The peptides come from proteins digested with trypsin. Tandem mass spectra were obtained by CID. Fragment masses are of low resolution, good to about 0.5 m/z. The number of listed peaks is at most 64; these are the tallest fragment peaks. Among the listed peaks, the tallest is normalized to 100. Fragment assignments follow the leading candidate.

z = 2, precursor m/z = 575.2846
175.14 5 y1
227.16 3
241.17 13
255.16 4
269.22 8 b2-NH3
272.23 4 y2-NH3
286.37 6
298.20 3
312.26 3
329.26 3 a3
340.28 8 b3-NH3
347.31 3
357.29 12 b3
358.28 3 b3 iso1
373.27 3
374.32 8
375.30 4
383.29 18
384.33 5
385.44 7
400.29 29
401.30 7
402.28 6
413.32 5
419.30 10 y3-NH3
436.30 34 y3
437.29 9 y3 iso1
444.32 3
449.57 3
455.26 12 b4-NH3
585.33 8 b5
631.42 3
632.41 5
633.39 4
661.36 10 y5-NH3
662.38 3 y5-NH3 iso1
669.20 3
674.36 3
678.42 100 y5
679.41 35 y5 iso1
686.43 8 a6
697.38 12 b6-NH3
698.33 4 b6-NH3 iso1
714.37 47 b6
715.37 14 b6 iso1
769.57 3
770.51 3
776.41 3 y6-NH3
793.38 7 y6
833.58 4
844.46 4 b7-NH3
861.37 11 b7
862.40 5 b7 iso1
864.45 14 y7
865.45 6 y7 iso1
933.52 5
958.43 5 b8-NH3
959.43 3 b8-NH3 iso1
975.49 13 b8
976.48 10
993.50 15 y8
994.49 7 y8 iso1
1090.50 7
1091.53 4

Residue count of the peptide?
It contains 9 residues.

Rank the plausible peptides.
1) READIEFNR	0.99

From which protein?
Transglycosylase SLT domain-containing protein (B9G79_05610, A0A1Z3N6Q1, Bdellovibrio bacteriovorus), residues 151 to 159.